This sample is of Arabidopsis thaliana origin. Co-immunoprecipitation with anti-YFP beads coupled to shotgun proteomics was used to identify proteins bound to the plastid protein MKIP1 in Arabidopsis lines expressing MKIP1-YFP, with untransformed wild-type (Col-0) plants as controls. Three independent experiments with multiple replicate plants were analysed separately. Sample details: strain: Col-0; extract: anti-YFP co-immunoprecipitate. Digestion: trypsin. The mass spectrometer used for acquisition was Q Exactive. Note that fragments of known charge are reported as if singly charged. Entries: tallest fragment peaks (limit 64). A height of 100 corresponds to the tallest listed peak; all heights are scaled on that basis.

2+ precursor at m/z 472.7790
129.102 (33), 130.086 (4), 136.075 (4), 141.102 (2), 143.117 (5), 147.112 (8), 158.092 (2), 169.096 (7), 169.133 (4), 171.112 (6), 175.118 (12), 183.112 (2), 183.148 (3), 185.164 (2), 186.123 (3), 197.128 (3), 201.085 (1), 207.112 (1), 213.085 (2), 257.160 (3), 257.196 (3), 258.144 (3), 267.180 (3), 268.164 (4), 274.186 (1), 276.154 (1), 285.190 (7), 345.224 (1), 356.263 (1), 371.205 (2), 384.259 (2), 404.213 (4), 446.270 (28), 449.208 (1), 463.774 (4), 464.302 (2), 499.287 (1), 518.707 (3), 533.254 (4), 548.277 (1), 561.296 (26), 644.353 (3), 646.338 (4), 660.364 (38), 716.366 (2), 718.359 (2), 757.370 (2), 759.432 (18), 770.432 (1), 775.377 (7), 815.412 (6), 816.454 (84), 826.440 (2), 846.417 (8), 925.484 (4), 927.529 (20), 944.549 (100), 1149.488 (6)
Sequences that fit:
1. KGVVDTAVR (prob. 99%)
Modifications: none | Elemental formula: C40H73N13O13 | Calculated monoisotopic mass: 943.5451 Da | Precursor mass error: -1.7 ppm | From protein: DNA-directed RNA polymerase subunit beta'' (rpoC2, P56764) | Measured neutral mass: 943.543 Da | Residues the ladder does not order: none
Labelled peaks: 175.118: y1, 274.186: y2, 345.224: y3, 446.270: y4, 561.296: y5, 660.364: y6, 759.432: y7, 816.454: y8, 186.123: b2, 285.190: b3, 384.259: b4, 499.287: b5, 770.432: b8, 158.092: y1-NH3, 257.160: y2-NH3, 169.096: b2-NH3, 267.180: b3-H2O, 268.164: b3-NH3, 257.196: a3, 356.263: a4, 463.774: p-H2O^2+, 944.549: p, 143.117: internal AV-CO, 171.112: internal AV